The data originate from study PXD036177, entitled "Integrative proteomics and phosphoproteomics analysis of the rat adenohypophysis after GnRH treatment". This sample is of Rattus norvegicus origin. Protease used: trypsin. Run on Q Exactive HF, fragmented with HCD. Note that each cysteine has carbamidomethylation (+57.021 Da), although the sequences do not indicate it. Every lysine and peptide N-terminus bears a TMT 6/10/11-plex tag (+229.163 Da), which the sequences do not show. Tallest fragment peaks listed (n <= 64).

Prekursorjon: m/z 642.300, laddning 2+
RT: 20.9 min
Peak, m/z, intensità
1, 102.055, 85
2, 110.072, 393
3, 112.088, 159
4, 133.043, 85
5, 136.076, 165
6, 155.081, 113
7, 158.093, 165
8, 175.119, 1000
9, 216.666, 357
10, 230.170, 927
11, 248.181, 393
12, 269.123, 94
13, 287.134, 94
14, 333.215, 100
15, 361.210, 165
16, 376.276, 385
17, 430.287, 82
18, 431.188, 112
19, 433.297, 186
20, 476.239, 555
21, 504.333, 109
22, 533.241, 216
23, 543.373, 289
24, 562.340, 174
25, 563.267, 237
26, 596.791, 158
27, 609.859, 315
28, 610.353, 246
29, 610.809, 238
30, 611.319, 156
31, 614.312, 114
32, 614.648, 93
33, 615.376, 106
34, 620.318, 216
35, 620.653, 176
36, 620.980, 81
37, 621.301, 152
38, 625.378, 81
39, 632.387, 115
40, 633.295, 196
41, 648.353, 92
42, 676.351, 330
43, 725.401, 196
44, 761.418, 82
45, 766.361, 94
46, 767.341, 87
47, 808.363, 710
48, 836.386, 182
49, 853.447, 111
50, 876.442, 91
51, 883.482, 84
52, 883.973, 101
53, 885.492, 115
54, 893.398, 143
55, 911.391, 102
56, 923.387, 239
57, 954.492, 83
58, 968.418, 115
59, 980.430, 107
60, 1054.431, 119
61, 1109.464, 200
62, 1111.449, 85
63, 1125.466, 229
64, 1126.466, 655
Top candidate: MDSICGSER
Probability correct: 0.99
Also possible: none
Mods: only the fixed ones
Theoretical neutral mass: 1282.5849 Da
Explained intensity: 44%
Cleavages seen: 8 of 8
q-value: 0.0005
Source protein: 17S U2 SnRNP complex component HTATSF1 (Htatsf1, A6KSQ2)
Residues: 385-393
Protein's organism: Rattus norvegicus
Peak assignments: y1 175.119; y7 808.363; y8 923.387; b1 361.210; b2 476.239; b3 563.267; b4 676.351; b5 836.386; b6 893.398; b7 980.430; b8 1109.464; y1-NH3 158.093; y2-NH3 287.134; y4-NH3 431.188; a1 333.215; a4 648.353; p-H2O^2 633.295; imm(E) 102.055; imm(R-NH3) 112.088; imm(C(cam)) 133.043; whole tag 230.170